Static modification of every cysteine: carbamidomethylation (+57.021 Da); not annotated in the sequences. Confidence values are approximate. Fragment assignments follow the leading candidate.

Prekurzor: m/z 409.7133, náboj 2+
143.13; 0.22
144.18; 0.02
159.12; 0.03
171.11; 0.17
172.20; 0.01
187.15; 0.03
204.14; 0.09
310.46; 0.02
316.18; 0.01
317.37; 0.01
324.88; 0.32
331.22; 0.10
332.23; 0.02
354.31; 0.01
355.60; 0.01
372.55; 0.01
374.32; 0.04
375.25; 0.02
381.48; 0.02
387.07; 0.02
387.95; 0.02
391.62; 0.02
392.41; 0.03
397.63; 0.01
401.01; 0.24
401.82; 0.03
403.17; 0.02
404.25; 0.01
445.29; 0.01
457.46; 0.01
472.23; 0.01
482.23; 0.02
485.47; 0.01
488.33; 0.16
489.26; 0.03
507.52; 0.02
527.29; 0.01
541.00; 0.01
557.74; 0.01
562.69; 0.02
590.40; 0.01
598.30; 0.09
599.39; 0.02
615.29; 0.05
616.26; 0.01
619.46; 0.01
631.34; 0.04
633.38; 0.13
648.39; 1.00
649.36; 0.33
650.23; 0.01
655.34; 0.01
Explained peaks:
a2: 143.13
b2: 171.11
y2-NH3: 187.15
y2: 204.14
y6 2+: 324.88
b3: 331.22
y4: 374.32
y7 2+: 381.48
p-H2O 2+: 401.01
y5: 488.33
y5 isotope: 489.26
b6-NH3: 598.30
b6-NH3 isotope: 599.39
b6: 615.29
b6 isotope: 616.26
y6-NH3: 631.34
y6: 648.39
y6 isotope: 649.36
Peptide: GICNGLGK
Chance of being right: 99%
Could also be: none found
Mods: only the fixed ones
Monoisotopic mass: 817.4116 Da
Precursor error: +0.5 ppm
Explained intensity: 82%
Bonds covered: 5 of 7
Precursor neutral mass: 817.412 Da
Residues whose order the peaks leave open: G5-L6, G7-K8

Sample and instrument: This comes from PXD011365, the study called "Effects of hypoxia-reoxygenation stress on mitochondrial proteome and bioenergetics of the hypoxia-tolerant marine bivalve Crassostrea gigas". Sample species: Magallana gigas. Conditions of this sample: material: gill mitochondria; extract: phosphoprotein-enriched mitochondrial proteins. Protease used: trypsin. Fragment tolerance: 0.5 m/z.